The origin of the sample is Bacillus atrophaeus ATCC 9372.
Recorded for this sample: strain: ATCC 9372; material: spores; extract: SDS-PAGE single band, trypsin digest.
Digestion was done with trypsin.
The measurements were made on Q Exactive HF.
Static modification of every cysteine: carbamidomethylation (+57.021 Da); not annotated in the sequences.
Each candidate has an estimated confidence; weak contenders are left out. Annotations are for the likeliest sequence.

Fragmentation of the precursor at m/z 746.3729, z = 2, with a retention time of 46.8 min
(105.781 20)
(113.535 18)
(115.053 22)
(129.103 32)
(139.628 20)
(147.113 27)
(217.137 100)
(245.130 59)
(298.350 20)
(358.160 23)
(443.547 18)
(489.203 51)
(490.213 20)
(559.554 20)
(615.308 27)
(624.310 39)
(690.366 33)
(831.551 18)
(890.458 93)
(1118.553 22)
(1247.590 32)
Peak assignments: y(1)-H2O (129.10), y(1) (147.11), a(2) (217.14), b(2) (245.13), internal-LED (358.16), b(4) (489.20), y(11)-H2O^2 (615.31), y(11)^2 (624.31), y(6) (690.37), y(8) (890.46), y(10) (1118.55), y(11) (1247.59)
First choice: MLEDIAEKSQAEK (prob. 0.99)
Chemical formula: C62H106N16O24S; Theoretical neutral mass: 1490.7287 Da; Backbone bonds with an ion: 6 of 12; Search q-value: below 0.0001; Order not fixed by the main ion series: M1-L2, A6-E7, K8-E12